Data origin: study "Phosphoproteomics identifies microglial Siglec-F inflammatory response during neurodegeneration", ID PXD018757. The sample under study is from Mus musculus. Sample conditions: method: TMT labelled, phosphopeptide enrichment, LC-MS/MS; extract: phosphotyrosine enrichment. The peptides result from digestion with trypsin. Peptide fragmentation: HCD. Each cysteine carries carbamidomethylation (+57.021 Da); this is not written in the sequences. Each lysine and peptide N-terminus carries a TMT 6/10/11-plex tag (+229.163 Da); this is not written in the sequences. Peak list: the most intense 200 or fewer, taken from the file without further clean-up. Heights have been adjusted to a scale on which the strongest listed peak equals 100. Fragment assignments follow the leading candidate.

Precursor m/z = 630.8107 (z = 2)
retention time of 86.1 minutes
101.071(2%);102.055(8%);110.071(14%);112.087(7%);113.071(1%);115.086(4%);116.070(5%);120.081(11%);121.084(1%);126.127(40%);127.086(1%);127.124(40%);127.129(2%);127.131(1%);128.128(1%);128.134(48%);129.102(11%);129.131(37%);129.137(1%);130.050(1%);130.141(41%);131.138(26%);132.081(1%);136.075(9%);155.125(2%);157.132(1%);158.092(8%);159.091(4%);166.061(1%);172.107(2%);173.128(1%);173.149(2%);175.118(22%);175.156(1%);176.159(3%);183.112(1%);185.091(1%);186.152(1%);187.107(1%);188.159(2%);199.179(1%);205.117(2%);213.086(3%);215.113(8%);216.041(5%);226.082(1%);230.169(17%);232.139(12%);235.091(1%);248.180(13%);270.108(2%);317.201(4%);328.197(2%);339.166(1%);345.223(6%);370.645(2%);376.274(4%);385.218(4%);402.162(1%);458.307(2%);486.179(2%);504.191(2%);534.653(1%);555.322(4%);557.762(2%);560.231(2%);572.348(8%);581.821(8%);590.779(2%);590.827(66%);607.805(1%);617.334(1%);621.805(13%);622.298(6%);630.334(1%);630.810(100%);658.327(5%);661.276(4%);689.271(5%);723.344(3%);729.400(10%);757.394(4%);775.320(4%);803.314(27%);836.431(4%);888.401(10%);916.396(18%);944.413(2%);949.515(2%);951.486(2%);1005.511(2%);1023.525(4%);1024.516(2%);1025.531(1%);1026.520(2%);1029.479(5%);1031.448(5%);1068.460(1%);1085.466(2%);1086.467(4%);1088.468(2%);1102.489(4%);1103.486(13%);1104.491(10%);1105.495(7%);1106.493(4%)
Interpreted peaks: 175.12 [y1 +R] | 232.14 [y2 +G] | 345.22 [y3 +L] | 458.31 [y4 +L] | 572.35 [y5 +N] | 944.41 [y7 +Y(+79.97)E] | 317.20 [b1 +S] | 560.23 [b2 +Y(+79.97)] | 689.27 [b3 +E] | 803.31 [b4 +N] | 916.40 [b5 +L] | 1029.48 [b6 +L] | 158.09 [y1-NH3] | 215.11 [y2-NH3] | 328.20 [y3-NH3] | 555.32 [y5-NH3] | 661.28 [a3] | 775.32 [a4] | 888.40 [a5] | 581.82 [prec-H3PO4²⁺] | 621.81 [prec-H2O²⁺] | 622.30 [prec-NH3²⁺] | 630.81 [prec²⁺] | 102.06 [Imm-E] | 112.09 [Imm-R-NH3] | 136.08 [Imm-Y] | 216.04 [Imm-Y(ph)] | 230.17 [whole tag] | 126.13 [tag reporter] | 127.12 [tag reporter] | 127.13 [tag reporter] | 127.13 [tag reporter] | 128.13 [tag reporter] | 128.13 [tag reporter] | 129.13 [tag reporter] | 129.14 [tag reporter] | 130.14 [tag reporter] | 131.14 [tag reporter]
Rank 1: SY(+79.97)ENLLGR (almost certain, 99%)
PTMs: phosphorylation on Y2 | Theoretical neutral mass: 1259.6114 Da | Matched intensity: 66% | Cleavages seen: 7 of 7 | From protein: Apical junction component 1 homolog (Ajm1, A2AJA9) | Organism: Mus musculus | Observed mass: 1259.607 Da